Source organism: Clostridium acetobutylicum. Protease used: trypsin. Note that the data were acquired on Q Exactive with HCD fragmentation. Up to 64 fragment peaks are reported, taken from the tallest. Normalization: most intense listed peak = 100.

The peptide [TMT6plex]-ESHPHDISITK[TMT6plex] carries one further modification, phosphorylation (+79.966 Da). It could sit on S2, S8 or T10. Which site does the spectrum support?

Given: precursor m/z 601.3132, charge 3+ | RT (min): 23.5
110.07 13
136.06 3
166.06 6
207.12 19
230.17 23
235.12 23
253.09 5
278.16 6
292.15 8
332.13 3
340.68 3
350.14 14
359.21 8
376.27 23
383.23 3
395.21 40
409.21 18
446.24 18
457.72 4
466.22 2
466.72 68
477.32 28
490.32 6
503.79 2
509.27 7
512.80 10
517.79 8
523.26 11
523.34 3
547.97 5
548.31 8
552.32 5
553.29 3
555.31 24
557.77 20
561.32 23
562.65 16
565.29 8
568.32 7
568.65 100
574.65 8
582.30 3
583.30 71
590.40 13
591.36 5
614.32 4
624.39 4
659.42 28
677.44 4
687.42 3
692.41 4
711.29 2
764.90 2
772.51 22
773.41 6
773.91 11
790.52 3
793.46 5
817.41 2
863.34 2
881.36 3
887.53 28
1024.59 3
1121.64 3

Modified at S8: [TMT6plex]-ESHPHDIS[Phospho]ITK[TMT6plex]. Checked against y2 at 477.32 and y3 at 590.40: S8 fits, no fit for T10. Judged by b5²⁺ at 409.21, b6²⁺ at 466.72 and b3 at 583.30, the fit is to S8 and not to S2.

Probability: 0.99
Fragment matches:
376.27  y1
477.32  y2
590.40  y3
359.21  b1
446.24  b2
583.30  b3
292.15  b3²⁺
340.68  b4²⁺
817.41  b5
409.21  b5²⁺
466.72  b6²⁺
523.26  b7²⁺
659.42  y4-H3PO4
772.51  y5-H3PO4
887.53  y6-H3PO4
1024.59  y7-H3PO4
512.80  y7-H3PO4²⁺
1121.64  y8-H3PO4
561.32  y8-H3PO4²⁺
565.29  b3-H2O
457.72  b6-H2O²⁺
557.77  b8-H3PO4²⁺
614.32  b9-H3PO4²⁺
555.31  a3
568.65  precursor-H3PO4³⁺
207.12  HP-CO internal
235.12  HP internal
253.09  HD internal
350.14  PHD internal
110.07  imm H
230.17  intact tag